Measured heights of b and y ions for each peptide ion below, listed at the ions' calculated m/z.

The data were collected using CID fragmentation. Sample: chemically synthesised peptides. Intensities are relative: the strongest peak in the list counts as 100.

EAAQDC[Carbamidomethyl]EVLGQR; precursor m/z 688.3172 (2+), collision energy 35
272.124 2 b3
303.178 8 y2
360.199 100 y3
400.183 4 b4
473.283 97 y4
515.210 7 b5
552.759 22 y9^2
572.352 28 y5
588.277 54 y10^2
623.796 4 y11^2
675.240 3 b6
701.394 18 y6
804.283 5 b7
861.425 35 y7
903.351 18 b8
976.452 60 y8
1016.435 25 b9
1073.457 3 b10
1104.510 11 y9
1175.547 4 y10
1201.515 8 b11

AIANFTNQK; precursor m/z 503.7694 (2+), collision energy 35
185.128 25 b2
256.166 10 b3
275.171 4 y2
370.208 6 b4
389.214 21 y3
411.709 30 y7^2
468.251 5 y8^2
490.262 34 y4
517.277 10 b5
618.325 5 b6
637.330 19 y5
732.367 2 b7
751.373 34 y6
822.410 100 y7
860.426 2 b8

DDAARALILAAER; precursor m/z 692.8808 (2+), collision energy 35
375.199 1 y3
446.236 3 y4
529.237 2 b5
542.335 2 y10^2
559.320 5 y5
577.854 100 y11^2
635.367 82 y12^2
672.404 5 y6
713.358 1 b7
785.488 4 y7
826.442 3 b8
856.525 10 y8
939.526 3 b9
1010.563 3 b10
1081.600 2 b11
1210.643 8 b12

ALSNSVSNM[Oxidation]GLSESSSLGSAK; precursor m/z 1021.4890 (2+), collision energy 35
305.182 2 y3
362.203 17 y4
386.203 2 b4
473.235 4 b5
475.287 9 y5
476.733 2 y10^2
562.320 14 y6
572.304 9 b6
649.352 18 y7
659.336 2 b7
692.325 1 y14^2
735.841 3 y15^2
736.384 49 y8
773.379 4 b8
785.375 2 y16^2
828.891 8 y17^2
865.426 29 y9
885.912 15 y18^2
920.414 27 b9
929.428 42 y19^2
952.458 94 y10
977.436 7 b10
985.970 5 y20^2
1065.542 10 y11
1090.520 15 b11
1122.564 58 y12
1177.552 6 b12
1269.599 26 y13
1306.594 10 b13
1383.642 30 y14
1393.626 5 b14
1470.674 100 y15
1480.658 3 b15
1567.690 3 b16
1569.742 14 y16
1656.775 8 y17
1680.775 7 b17
1737.796 3 b18
1824.828 2 b19
1895.865 2 b20

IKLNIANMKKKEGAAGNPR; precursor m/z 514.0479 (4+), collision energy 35
242.186 2 b2
443.236 2 y4
491.265 1 y14^3
528.959 3 y15^3
537.652 1 b15^3
566.974 12 y16^3
585.310 2 y6
604.668 100 y17^3
642.332 5 y7
643.854 1 y12^2
647.367 6 y18^3
700.875 3 y13^2
736.394 2 y14^2
771.374 2 y8
792.936 1 y15^2

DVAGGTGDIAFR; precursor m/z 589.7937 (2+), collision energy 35
175.119 2 y1
215.103 16 b2
286.140 12 b3
322.187 12 y2
343.161 6 b4
393.224 15 y3
400.183 5 b5
418.717 1 y8^2
447.227 1 y9^2
482.746 100 y10^2
501.230 14 b6
506.309 5 y4
532.280 3 y11^2
558.252 3 b7
621.336 6 y5
673.279 3 b8
678.357 29 y6
779.405 14 y7
786.363 6 b9
836.426 15 y8
857.400 5 b10
893.448 37 y9
964.485 29 y10
1004.468 2 b11

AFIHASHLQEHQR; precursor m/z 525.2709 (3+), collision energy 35
175.119 1 y1
219.113 12 b2
220.622 2 y3^2
303.178 3 y2
314.166 1 b6^2
332.197 2 b3
349.172 1 y5^2
382.696 6 b7^2
405.714 14 y6^2
439.238 6 b8^2
440.236 10 y3
469.256 7 b4
474.244 5 y7^2
503.267 12 b9^2
517.760 15 y8^2
540.293 4 b5
553.279 49 y9^2
567.788 6 b10^2
569.279 13 y4
621.808 100 y10^2
627.325 2 b6
636.318 3 b11^2
678.350 48 y11^2
697.338 14 y5
700.347 3 b12^2
751.884 3 y12^2
764.384 9 b7
810.422 4 y6
877.468 3 b8
1034.513 3 y8

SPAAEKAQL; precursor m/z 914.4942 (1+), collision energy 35
327.166 6 b4
456.209 31 b5
459.293 16 y4
584.304 39 b6
588.335 11 y5
655.341 79 b7
659.372 22 y6
730.409 13 y7
783.400 100 b8
827.462 2 y8

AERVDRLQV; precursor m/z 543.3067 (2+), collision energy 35
201.087 7 b2
228.632 7 b4^2
357.188 17 b3
364.196 34 b6^2
420.738 28 b7^2
443.267 100 y7^2
456.257 7 b4
484.767 93 b8^2
515.330 83 y4
571.283 76 b5
630.357 28 y5
729.425 31 y6
840.469 7 b7

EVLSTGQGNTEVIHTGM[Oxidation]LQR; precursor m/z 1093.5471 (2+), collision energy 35
620.318 21 y5
715.362 4 b7
721.366 35 y6
736.370 6 y13^2
772.384 4 b8
800.399 2 y14^2
828.910 10 y15^2
858.425 100 y7
879.434 12 y16^2
886.427 2 b9
922.950 40 y17^2
971.509 56 y8
979.492 27 y18^2
987.474 6 b10
1006.491 12 b19^2
1029.026 38 y19^2
1070.578 29 y9
1116.517 4 b11
1199.620 10 y10
1215.585 10 b12
1300.668 17 y11
1328.669 12 b13
1414.711 6 y12
1465.728 33 b14
1471.732 27 y13
1566.776 17 b15
1599.791 4 y14
1656.812 8 y15
1757.860 6 y16
1770.833 4 b17
1844.892 2 y17
1883.917 2 b18

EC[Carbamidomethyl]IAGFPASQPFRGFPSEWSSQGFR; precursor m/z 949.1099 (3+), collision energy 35
590.773 4 y10^2
664.307 1 y11^2
678.292 5 b6
681.331 2 y6
833.396 4 b15^2
846.381 2 b8
867.411 5 y7
881.922 1 b16^2
892.929 14 y15^2
925.438 2 b17^2
989.959 1 b18^2
1000.474 4 y17^2
1035.993 2 y18^2
1061.472 1 b10
1083.485 2 y9
1084.519 100 y19^2
1158.525 10 b11
1180.538 10 y10
1186.564 28 y21^2
1222.083 25 y22^2
1278.625 12 y23^2
1336.105 2 b24^2